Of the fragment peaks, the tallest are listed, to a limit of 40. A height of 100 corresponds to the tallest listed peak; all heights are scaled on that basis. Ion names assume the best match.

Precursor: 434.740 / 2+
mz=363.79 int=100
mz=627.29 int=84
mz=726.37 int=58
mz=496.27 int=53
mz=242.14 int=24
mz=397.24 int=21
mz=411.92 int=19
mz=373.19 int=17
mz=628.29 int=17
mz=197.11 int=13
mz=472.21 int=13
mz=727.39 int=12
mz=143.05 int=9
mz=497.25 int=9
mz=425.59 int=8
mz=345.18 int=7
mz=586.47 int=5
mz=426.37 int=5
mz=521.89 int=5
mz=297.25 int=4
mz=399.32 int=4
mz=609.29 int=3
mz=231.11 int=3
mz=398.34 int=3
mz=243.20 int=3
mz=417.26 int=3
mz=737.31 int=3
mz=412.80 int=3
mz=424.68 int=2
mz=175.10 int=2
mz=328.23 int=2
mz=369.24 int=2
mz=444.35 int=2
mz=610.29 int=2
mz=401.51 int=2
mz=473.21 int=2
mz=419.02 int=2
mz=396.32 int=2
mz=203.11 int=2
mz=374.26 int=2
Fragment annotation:
  397.24 y3 +HQL
  496.27 y4 +V
  627.29 y5 +M
  726.37 y6 +V
  363.79 y6(2+)
  399.32 y7(2+) +A
  143.05 b2 +AA
  242.14 b3 +V
  373.19 b4 +M
  472.21 b5 +V
  609.29 b6 +H
  737.31 b7 +Q
  345.18 a4
  374.26 b4 13C
  398.34 y3 13C
  473.21 b5 13C
  497.25 y4 13C
  628.29 y5 13C
  727.39 y6 13C
ID: AAVMVHQL
ID confidence: very strong, 99%
Mods: none; Monoisotopic mass: 867.4637 Da; Explained intensity: 83%; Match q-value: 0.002; Protein: Catenin beta-1 (CTNNB1, P35222); Residues: 171-178; Protein's organism: Homo sapiens; Neutral mass: 867.465 Da; Cleavage: one end was not made by the enzyme; Residues the ladder does not order: none

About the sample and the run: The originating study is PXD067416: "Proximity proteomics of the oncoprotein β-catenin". Taxon: Homo sapiens. Conditions of this sample: strain: HEK293T; material: cells, streptavidin pull-down of biotinylated proteins; genotype: BioID-CTNNB1 fusion, transient; treatment: biotin; dose: 50 µM biotin; time: 18 h biotin labelling; medium: DMEM with 10% fetal bovine serum. The protein sample was treated with trypsin for digestion. Peptides were fragmented with CID and the spectra were recorded on LTQ Orbitrap Velos. Expect fragment mass errors of up to 0.5 m/z.